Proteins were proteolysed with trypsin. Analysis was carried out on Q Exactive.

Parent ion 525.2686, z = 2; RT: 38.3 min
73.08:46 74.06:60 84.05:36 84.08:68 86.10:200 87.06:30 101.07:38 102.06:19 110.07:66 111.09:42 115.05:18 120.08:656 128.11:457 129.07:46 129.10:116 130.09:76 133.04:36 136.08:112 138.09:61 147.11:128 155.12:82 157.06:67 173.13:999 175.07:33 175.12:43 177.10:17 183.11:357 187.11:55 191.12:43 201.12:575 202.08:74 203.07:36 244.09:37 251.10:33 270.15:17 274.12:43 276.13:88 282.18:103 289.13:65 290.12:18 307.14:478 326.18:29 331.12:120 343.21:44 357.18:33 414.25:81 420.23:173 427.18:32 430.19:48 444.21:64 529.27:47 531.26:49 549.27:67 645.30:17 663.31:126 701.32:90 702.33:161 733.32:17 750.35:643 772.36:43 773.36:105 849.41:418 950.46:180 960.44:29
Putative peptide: VTVSNELC(cam)K
Probability: 0.99
Modifications: carbamidomethylation on C8 | Monoisotopic mass: 1048.5223 Da | Precursor mass error: +0.3 ppm | Backbone bonds with an ion: 8 of 8 | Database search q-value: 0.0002 | Measured neutral mass: 1048.523 Da
Ion assignments: imm T 74.06; imm E-18 84.05; imm K-17 84.08; imm L/I 86.10; imm N 87.06; imm E 102.06; y1-18 129.10; y1-17 130.09; imm C(cam) 133.04; y1 147.11; a2 173.13; b2-18 183.11; internal VS 187.11; b2 201.12; internal SN 202.08; internal NE 244.09; internal LC(cam) 274.12; b3-18 282.18; y2-18 289.13; y2-17 290.12; y2 307.14; internal SNE 331.12; internal NEL 357.18; y3 420.23; internal VSNE 430.19; internal SNEL 444.21; y4-18 531.26; y4 549.27; y5-18 645.30; y5 663.31; y6-17 733.32; y6 750.35; y7 849.41; y8 950.46